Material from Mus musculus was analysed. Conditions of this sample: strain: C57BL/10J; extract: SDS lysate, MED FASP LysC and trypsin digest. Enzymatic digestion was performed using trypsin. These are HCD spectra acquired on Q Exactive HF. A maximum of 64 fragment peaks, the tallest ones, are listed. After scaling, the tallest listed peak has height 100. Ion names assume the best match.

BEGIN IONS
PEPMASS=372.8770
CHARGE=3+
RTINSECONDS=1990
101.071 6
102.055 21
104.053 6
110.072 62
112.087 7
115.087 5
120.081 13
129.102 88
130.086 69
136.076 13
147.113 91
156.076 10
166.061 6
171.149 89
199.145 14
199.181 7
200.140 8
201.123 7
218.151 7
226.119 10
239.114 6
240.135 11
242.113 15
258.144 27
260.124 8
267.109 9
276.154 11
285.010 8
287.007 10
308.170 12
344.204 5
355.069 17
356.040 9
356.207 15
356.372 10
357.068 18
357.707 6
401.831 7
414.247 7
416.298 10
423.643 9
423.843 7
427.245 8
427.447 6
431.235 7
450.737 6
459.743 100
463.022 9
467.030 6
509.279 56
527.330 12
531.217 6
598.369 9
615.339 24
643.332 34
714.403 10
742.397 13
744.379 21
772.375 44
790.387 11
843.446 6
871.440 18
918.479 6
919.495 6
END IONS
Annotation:
m/z 102.06: imm. E
m/z 112.09: imm. R-NH3
m/z 129.10: y1-H2O+
m/z 130.09: y1-NH3+
m/z 147.11: y1+
m/z 171.15: a2+
m/z 199.15: b2+
m/z 258.14: y2-H2O+
m/z 276.15: y2+
m/z 431.24: y7++
m/z 450.74: y8-H2O++
m/z 459.74: y8++
m/z 509.28: y9++
m/z 714.40: a7+
m/z 742.40: b7+
m/z 843.45: y7-H2O+
m/z 918.48: y8+
Top hit: VVGWRSGVEK
Estimated probability: 99%
Alternative assignments: none close
Modifications: none | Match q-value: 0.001 | Protein match: Ribosome maturation protein SBDS (Sbds, P70122) | Protein's organism: Mus musculus | Residues the ladder does not order: W4-G7